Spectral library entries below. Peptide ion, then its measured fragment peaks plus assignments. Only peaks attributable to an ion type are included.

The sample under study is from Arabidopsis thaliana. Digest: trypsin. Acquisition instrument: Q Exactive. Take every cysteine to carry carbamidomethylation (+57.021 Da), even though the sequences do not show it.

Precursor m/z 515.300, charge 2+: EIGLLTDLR
74.061  12 = Imm-T
84.045  96 = Imm-E-H2O
86.097  1000 = Imm-L/I
102.055  52 = a1
112.087  11 = Imm-R-NH3
143.118  116 = IG-CO internal
158.092  26 = y1-NH3
171.112  32 = IG internal
175.119  186 = y1
215.139  429 = a2
225.123  107 = b2-H2O
243.133  13 = b2
271.176  27 = y2-NH3
282.144  23 = b3-H2O
284.196  20 = IGL internal
288.202  530 = y2
300.154  13 = b3
403.229  19 = y3
504.275  105 = y4
617.360  231 = y5
730.443  60 = y6
787.466  246 = y7
Reliability: almost certain

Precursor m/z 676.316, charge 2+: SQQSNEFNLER
101.072  349 = Imm-Q
112.087  69 = Imm-R-NH3
120.081  403 = Imm-F
158.093  68 = y1-NH3
175.119  1000 = y1
188.103  30 = a2
198.088  30 = b2-H2O
199.072  158 = b2-NH3
216.098  687 = b2
228.135  30 = NL internal
304.162  115 = y2
417.247  67 = y3
531.289  249 = y4
678.357  354 = y5
807.401  156 = y6
921.437  201 = y7
1008.469  589 = y8
1136.535  461 = y9
Reliability: almost certain

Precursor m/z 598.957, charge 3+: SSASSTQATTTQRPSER
131.082  103 = SA-CO internal
147.077  229 = a2
157.061  470 = b2-H2O
159.077  72 = SA internal
175.072  318 = b2
175.120  408 = y1
228.098  495 = b3-H2O
230.114  67 = TQ internal
246.108  94 = b3
488.249  347 = y4
538.278  224 = y9²⁺
573.798  575 = y10²⁺
629.321  62 = y11-NH3²⁺
637.827  320 = y11²⁺
688.349  431 = y12²⁺
688.852  455 = y12²⁺ isotope
723.358  29 = y13-NH3²⁺
731.867  556 = y13²⁺
732.365  577 = y13²⁺ isotope
755.372  26 = y6-NH3
766.372  55 = y14-H2O²⁺
766.876  61 = y14-NH3²⁺
775.383  1000 = y14²⁺
810.903  486 = y15²⁺
811.402  589 = y15²⁺ isotope
856.428  61 = y7-NH3
957.470  60 = y8-NH3
1058.518  28 = y9-NH3
1129.568  112 = y10-NH3
Reliability: almost certain